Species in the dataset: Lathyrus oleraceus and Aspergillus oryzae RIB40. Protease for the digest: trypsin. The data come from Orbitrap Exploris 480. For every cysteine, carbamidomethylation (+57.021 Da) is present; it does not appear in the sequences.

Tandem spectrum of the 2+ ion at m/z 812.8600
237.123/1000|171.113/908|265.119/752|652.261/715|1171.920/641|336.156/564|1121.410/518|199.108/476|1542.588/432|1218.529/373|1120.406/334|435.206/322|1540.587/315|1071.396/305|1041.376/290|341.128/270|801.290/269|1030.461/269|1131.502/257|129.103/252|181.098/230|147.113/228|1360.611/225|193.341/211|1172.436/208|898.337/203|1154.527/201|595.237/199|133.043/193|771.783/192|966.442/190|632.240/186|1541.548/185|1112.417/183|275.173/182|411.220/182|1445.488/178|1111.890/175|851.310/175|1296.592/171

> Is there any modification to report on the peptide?
Yes. Reportable: oxidation on M9.

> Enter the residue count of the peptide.
Residue count: 15.

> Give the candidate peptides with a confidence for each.
TYAASTGSM[Oxidation]AEQYTK
Match confidence: 0.99
Also possible: none close

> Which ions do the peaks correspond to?
y1-H2O at 129.10, y1 at 147.11, a2 at 237.12, b2 at 265.12, b3 at 336.16, y3 at 411.22, y9 at 1030.46, y10 at 1131.50, y11-CH4SO at 1154.53, y11 at 1218.53, y13 at 1360.61

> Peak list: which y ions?
y1, y3, y9, y10, y11 and y13.

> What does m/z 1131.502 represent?
m/z 1131.502 is labelled y10, which refers to the last 10 residues (TGSMAEQYTK), charge 1+.

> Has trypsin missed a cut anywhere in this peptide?
No site was missed.